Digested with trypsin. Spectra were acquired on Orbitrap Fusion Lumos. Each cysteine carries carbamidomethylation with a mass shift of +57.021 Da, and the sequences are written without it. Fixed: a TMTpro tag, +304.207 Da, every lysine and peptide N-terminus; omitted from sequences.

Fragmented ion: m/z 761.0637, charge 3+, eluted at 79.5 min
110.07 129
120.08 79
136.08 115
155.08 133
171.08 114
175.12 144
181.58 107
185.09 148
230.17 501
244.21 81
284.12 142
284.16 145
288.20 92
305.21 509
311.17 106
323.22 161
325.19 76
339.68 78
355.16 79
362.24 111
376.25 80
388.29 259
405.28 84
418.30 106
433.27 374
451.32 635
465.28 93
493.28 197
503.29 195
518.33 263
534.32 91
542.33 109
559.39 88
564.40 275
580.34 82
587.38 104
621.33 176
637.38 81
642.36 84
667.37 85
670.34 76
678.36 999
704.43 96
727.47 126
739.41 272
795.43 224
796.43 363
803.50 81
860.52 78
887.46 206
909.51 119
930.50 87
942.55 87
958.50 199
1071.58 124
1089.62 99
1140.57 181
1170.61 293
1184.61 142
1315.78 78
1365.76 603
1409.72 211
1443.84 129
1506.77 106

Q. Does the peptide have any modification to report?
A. Negative.

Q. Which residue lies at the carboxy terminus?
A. R = arginine.

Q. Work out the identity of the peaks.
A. 175.12 [y1+]; 288.20 [y2+]; 305.21 [cleaved tag]; 355.16 [internal-PQE]; 362.24 [b1+]; 465.28 [a2+]; 493.28 [b2+]; 621.33 [b3+]; 642.36 [y5+]; 678.36 [b4+]; 739.41 [y6+]; 796.43 [y7+]; 909.51 [y8+]; 1184.61 [y11+]; 1409.72 [y13+]; 1506.77 [y14+]

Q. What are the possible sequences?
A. GMQGPPPQGSMLGPPQELR
Certainty: 0.99
Probable co-eluting peptide: QFSQYIK, charge 2, m/z 761.45; its peaks: 451.32 [y1+]; 564.40 [y2+]; 580.34 [b2+]; 667.37 [b3+]; 727.47 [y3+]; 795.43 [b4+]; 942.55 [y5+]; 958.50 [b5+]; 1071.58 [b6+]; 1089.62 [y6+]